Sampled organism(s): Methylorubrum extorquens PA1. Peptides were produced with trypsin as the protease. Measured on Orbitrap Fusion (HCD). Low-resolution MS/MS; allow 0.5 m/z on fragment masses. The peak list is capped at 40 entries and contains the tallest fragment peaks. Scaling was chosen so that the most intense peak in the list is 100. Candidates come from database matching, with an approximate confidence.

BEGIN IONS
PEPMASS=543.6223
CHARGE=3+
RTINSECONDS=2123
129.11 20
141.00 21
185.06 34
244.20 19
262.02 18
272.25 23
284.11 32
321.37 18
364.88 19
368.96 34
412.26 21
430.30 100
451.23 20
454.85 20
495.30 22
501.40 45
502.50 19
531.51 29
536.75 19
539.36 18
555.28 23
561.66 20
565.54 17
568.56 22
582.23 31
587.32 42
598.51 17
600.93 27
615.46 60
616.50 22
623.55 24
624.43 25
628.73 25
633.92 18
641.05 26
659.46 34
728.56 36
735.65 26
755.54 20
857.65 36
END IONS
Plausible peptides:
#1 QKVSESIEINAPADK	confident, 99%
Molecular formula: C69H117N19O26
Calculated monoisotopic mass: 1627.8417 Da
Mass error: +2.1 ppm
Explained intensity: 39%
Bonds covered: 6 of 14
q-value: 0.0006
Neutral mass: 1627.845 Da
Stretches of unproven order: Q1-S6, P12-K15
Peak labels: 430.30 is y4, 615.46 is y6, 501.40 is y5, 857.65 is y8, 728.56 is y7, 659.46 is b6, 616.50 is y6 13C, 412.26 is y4-H2O, 755.54 is b7-NH3, 451.23 is b8++, 502.50 is y5 13C, 364.88 is y7++